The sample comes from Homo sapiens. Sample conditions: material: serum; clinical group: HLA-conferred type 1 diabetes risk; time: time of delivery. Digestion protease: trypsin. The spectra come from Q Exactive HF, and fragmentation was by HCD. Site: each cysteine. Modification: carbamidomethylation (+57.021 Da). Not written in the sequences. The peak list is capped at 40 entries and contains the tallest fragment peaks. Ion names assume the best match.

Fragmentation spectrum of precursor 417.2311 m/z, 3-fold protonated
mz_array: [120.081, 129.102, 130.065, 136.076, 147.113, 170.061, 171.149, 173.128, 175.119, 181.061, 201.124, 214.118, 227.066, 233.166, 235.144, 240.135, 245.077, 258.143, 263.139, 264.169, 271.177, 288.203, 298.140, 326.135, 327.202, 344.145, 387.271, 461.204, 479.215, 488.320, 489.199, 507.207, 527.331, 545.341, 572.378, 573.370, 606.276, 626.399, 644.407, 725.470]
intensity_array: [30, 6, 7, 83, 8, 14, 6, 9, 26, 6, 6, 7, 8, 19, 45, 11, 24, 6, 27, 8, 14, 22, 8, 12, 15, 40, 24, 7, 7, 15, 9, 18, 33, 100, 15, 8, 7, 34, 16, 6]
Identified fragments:
545.341 y5+
136.076 immonium Y
235.144 int. VY-CO
344.145 b3+
626.399 y6-H2O+
527.331 y5-H2O+
263.139 int. VY
175.119 y1+
245.077 b2+
387.271 y3+
288.203 y2+
507.207 b4+
644.407 y6+
488.320 y4+
271.177 y2-NH3+
326.135 b3-H2O+
240.135 int. VGT-H2O
489.199 b4-H2O+
173.128 int. TV-CO
227.066 b2-H2O+
264.169 y5-H2O++
479.215 a4+
606.276 b5+
258.143 int. VGT
201.124 int. TV
725.470 y7-H2O+
Proposed peptide: EDVYVVGTVLR - 99%
PTMs: none
Molecular formula: C56H92N14O18
Monoisotopic mass: 1248.6714 Da
Error: +0.1 ppm
Intensity explained: 80%
Backbone bonds with an ion: 9 of 10
Organism: Homo sapiens
Observed mass: 1248.671 Da
Stretches of unproven order: E1-D2